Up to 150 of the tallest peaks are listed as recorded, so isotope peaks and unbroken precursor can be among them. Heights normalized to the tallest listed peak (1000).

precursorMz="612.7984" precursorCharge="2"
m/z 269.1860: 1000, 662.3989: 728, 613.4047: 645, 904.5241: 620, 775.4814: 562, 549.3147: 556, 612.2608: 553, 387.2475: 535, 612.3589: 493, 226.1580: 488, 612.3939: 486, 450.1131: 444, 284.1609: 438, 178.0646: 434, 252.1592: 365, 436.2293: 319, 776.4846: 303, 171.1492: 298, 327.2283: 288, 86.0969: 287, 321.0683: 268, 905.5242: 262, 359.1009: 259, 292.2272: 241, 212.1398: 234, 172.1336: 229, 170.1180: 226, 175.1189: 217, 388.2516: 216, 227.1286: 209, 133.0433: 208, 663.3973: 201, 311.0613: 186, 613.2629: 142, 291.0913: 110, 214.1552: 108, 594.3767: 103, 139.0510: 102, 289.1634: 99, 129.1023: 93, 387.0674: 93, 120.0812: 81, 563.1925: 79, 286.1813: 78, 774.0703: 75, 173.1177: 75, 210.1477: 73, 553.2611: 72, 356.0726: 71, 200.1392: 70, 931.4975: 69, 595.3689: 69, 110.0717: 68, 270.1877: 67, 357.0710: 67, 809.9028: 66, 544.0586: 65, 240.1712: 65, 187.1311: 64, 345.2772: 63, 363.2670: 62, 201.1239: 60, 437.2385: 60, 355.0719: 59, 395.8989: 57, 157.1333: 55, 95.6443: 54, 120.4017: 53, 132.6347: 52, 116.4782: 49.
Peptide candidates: {"C[Carbamidomethyl]C[Carbamidomethyl]ELLLFNR": "very strong, 99%"}
Modifications: carbamidomethylation on C1 and carbamidomethylation on C2 | Formula: C52H85N15O15S2 | Intensity explained: 34% | Protein: SH3 and multiple ankyrin repeat domains protein 1 (SHANK1, Q9Y566) | Position in protein: 296-304
Matched peaks: 86.10 imm(L/I), 120.08 imm(F), 133.04 a1, 175.12 y1, 289.16 y2, 321.07 b2, 436.23 y3, 450.11 b3, 549.31 y4, 563.19 b4, 662.40 y5, 663.40 y5 iso1, 775.48 y6, 776.48 y6 iso1, 904.52 y7, 905.52 y7 iso1

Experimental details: Sample from Homo sapiens. Sample conditions: strain: U2OS; extract: His10-SUMO-2 conjugate purification (denaturing). Proteins were subjected to digestion with trypsin. Fragmentation method: HCD.